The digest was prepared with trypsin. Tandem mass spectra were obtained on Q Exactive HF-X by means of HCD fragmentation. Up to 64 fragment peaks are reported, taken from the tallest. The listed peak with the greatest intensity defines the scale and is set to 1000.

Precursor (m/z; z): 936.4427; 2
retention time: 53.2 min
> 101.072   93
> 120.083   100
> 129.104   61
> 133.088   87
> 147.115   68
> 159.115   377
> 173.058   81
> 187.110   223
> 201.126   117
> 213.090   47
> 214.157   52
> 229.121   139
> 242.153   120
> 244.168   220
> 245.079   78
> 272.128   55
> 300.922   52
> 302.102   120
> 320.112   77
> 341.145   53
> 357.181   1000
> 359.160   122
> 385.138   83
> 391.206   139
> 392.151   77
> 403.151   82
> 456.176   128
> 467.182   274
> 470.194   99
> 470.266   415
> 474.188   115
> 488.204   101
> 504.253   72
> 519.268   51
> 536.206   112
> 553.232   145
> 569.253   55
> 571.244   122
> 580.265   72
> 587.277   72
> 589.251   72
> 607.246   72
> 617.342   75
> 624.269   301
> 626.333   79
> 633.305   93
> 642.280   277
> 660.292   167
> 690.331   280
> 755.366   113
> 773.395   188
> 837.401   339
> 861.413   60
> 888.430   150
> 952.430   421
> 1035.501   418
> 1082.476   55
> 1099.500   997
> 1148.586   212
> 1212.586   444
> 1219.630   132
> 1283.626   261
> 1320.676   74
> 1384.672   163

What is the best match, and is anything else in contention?
SVGDETAIFDFGNQM(ox)PK
Chance of being right: 0.99
Next best: none close

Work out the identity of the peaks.
101.072	imm. Q
120.083	imm. F
129.104	y1-18
147.115	y1
159.115	a2
173.058	int GD
187.110	b2
244.168	y2
245.079	int DE
272.128	int VGD
302.102	int GDE
341.145	b4-18
359.160	b4
391.206	y3
403.151	int GDET
470.194	b5-18
488.204	b5
519.268	y4
571.244	b6-18
589.251	b6
626.333	y6-64
633.305	y5
642.280	b7-18
660.292	b7
690.331	y6
755.366	b8-18
837.401	y7
888.430	y8-64
952.430	y8
1035.501	y9-64
1082.476	y9-17
1099.500	y9
1148.586	y10-64
1212.586	y10
1219.630	y11-64
1283.626	y11
1320.676	y12-64
1384.672	y12

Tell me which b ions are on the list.
b2, b4, b5, b6 and b7.

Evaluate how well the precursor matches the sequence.
Theory gives m/z 936.4276; the error is then +16.1 ppm.